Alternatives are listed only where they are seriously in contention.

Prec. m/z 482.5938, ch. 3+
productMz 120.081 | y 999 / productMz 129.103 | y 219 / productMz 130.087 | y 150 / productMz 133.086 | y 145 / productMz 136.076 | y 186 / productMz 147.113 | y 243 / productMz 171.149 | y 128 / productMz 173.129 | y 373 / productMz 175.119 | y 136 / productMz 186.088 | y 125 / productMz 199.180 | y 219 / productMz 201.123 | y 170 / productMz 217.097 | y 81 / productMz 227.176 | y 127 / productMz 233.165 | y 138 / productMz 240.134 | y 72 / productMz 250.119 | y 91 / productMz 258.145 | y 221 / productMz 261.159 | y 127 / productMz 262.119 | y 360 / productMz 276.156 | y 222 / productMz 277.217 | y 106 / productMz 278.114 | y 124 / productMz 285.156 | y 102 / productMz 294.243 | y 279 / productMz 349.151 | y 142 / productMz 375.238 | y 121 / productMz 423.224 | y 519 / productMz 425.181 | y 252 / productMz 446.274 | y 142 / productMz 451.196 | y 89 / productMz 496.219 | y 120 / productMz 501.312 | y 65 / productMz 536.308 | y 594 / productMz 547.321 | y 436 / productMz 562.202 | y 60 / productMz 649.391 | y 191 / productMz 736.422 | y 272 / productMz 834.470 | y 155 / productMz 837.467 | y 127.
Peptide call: FNYALTSILFEK
P(correct): 99%
Error: -0.4 ppm
Share of listed intensity explained: 73%
Organism: Trypanosoma brucei
Observed mass: 1444.760 Da
Assignments:
mz,ion
120.081,imm(F)
129.103,y_1-H2O
130.087,y_1-NH3
136.076,imm(Y)
147.113,y_1
173.129,internal SI-CO
199.180,internal IL-CO
201.123,internal SI
227.176,internal IL
233.165,internal LF-CO
250.119,internal NY-CO
258.145,y_2-H2O
261.159,internal LF
262.119,b_2
276.156,y_2
278.114,internal NY
349.151,internal NYA
423.224,y_3
425.181,b_3
496.219,b_4
536.308,y_4
649.391,y_5
736.422,y_6
837.467,y_7

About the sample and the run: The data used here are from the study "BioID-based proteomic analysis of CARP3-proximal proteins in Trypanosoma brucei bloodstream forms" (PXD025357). Species sampled: Trypanosoma brucei. Experimental condition: material: cells; time: bloodstream form. Peptides were generated by digestion with trypsin. MS instrument: Q Exactive. These are deconvoluted peaks, so an ion of higher charge, the precursor included, can appear at its 1+ m/z.